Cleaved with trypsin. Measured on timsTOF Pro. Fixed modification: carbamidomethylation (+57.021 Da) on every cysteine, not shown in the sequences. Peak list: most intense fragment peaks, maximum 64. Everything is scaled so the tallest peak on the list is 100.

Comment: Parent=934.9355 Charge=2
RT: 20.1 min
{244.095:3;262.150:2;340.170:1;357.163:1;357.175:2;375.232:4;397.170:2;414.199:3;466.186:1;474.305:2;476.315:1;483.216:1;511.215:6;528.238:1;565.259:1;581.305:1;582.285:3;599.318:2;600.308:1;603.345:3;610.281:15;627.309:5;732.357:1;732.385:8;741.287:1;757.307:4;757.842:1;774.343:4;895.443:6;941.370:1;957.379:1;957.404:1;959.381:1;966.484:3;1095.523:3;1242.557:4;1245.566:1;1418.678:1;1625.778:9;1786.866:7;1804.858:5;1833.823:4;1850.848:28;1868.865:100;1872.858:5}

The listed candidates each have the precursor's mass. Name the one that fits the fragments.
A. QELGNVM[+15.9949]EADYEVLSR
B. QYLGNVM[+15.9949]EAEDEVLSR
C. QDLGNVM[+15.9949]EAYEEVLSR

Choose C, QDLGNVM[+15.9949]EAYEEVLSR. The number of matched b and y ions is 4 for A, 4 for B and 16 for C.

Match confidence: very high, 99%
Peak assignments: precursor 1868.865 | b(6)-NH3 610.281 | y(14) 1625.778 | y(6) 732.385 | y(7) 895.443 | b(5)-NH3 511.215 | b(6) 627.309 | b(7)-NH3 757.307 | y(10) 1242.557 | y(3) 375.232 | b(7) 774.343 | y(8) 966.484 | b(2) 244.095 | y(5) 603.345 | y(9) 1095.523 | b(4) 414.199 | y(4) 474.305 | b(3) 357.175 | y(2) 262.150 | b(4)-NH3 397.170 | b(5) 528.238 | b(9)-NH3 957.404